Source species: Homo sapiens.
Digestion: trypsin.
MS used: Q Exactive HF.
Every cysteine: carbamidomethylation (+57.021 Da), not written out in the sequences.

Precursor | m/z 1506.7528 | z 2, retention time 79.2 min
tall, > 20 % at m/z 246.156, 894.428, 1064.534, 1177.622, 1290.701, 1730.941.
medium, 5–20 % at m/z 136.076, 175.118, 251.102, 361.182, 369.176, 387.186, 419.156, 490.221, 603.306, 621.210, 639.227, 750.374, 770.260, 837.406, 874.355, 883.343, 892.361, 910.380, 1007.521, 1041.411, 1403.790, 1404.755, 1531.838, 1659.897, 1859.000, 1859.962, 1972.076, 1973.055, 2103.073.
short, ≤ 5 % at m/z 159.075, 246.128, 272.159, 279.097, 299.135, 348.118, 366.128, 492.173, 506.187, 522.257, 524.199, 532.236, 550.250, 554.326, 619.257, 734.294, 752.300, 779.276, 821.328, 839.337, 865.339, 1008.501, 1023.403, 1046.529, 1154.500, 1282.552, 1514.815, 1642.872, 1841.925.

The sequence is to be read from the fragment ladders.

The precursor has m/z 1506.7528 and charge 2+, which gives a neutral mass of 3011.491 Da.

y series, C-terminal residue first, counted from water plus a proton (19.018):
y1 175.118: +156.100 = R
y2 246.156: +71.038 = A
y3 361.182: +115.026 = D
y4 490.221: +129.039 = E
y5 603.306: +113.085 = L/I
y6 750.374: +147.068 = F
y7 837.406: +87.032 = S
y8 894.428: +57.022 = G
y9 1007.521: +113.093 = L/I
y10 1064.534: +57.013 = G
y11 1177.622: +113.088 = L/I
y12 1290.701: +113.079 = L/I
y13 1403.790: +113.089 = L/I
y14 1531.838: +128.048 = Q
y15 1659.897: +128.059 = Q
y16 1730.941: +71.044 = A
y17 1859.000: +128.059 = Q
y18 1972.076: +113.076 = L/I
The whole peptide (MH+) lies 1040.42 above the last y ion, matching unidentified residues

b ladder, starting at 1.007 for a proton, read from the N-terminus:
b2 159.075: +158.068 = a mass that would fit A + S, or G + T
b3 272.159: +113.084 = L/I
b4 387.186: +115.027 = D
b5 550.250: +163.064 = Y
b7 752.300: +202.050 = a mass that would fit D + S
b8 839.337: +87.037 = S
b9 910.380: +71.043 = A
b10 1041.411: +131.031 = M
b11 1154.500: +113.089 = L/I
b12 1282.552: +128.052 = Q

The steps fix {158.068}LDY{202.050}SAMLQAQQLLLGLGSFLEDAR, where a mass stands for residues that they leave open. I and L are not distinguished.

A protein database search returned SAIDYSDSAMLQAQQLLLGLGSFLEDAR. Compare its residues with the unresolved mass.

Gap 158.068 -> SA (158.069)
Gap 202.050 -> SD (202.059)
The whole peptide comes to 3011.491 Da, against 3011.491 measured.

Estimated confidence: 0.99
Marked peaks:
136.076 imm(Y)
159.075 b2
175.118 y1
246.156 y2
251.102 YS internal
272.159 b3
279.097 DY internal
348.118 DYS-H2O internal
361.182 y3
366.128 DYS internal
369.176 b4-H2O
387.186 b4
490.221 y4
522.257 a5
532.236 b5-H2O
550.250 b5
603.306 y5
734.294 b7-H2O
750.374 y6
752.300 b7
821.328 b8-H2O
837.406 y7
839.337 b8
892.361 b9-H2O
894.428 y8
910.380 b9
1007.521 y9
1023.403 b10-H2O
1041.411 b10
1046.529 y10-H2O
1064.534 y10
1154.500 b11
1177.622 y11
1282.552 b12
1290.701 y12
1403.790 y13
1514.815 y14-NH3
1531.838 y14
1642.872 y15-NH3
1659.897 y15
1730.941 y16
1859.000 y17
1972.076 y18